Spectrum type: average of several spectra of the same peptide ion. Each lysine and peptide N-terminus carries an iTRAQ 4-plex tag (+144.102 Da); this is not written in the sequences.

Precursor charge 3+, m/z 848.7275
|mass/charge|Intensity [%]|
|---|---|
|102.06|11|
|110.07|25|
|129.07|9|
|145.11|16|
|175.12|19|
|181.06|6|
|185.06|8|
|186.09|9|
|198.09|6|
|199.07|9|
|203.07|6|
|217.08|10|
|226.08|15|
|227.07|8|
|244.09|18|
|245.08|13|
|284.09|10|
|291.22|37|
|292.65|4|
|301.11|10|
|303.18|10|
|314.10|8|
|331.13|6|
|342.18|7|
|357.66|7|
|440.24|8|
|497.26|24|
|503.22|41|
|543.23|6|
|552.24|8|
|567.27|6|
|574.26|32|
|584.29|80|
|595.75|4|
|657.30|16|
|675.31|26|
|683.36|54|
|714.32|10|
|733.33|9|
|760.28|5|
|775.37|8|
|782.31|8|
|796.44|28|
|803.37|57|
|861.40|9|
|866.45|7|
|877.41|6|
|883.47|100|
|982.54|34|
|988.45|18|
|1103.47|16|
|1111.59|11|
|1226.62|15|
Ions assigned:
immonium E 102.06
immonium H 110.07
internal GA 129.07
intact tag 145.11
y1 175.12
internal DS-H2O 185.06
internal GQ 186.09
internal SE-H2O 199.07
internal DS 203.07
internal SE 217.08
internal QD 244.09
y5++ 292.65
internal GQD 301.11
y2 303.18
internal QDS 331.13
y6++ 342.18
y3 440.24
y4 497.26
b3 503.22
y5-NH3 567.27
b4 574.26
y5 584.29
b5-H2O 657.30
b5 675.31
y6 683.36
b6-H2O 714.32
a7 775.37
y7 796.44
b7 803.37
y8-NH3 866.45
y8 883.47
y9 982.54
b9 988.45
b10 1103.47
y10 1111.59
Match: QDDATGAGQDSENEVSLVSGHQR (prob. 99%)
Calculated mass: 2543.1606 Da
Intensity explained: 81%
Bond coverage: 16 of 22

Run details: The sample originates from Plasmodium falciparum. Precursor fragmentation: HCD.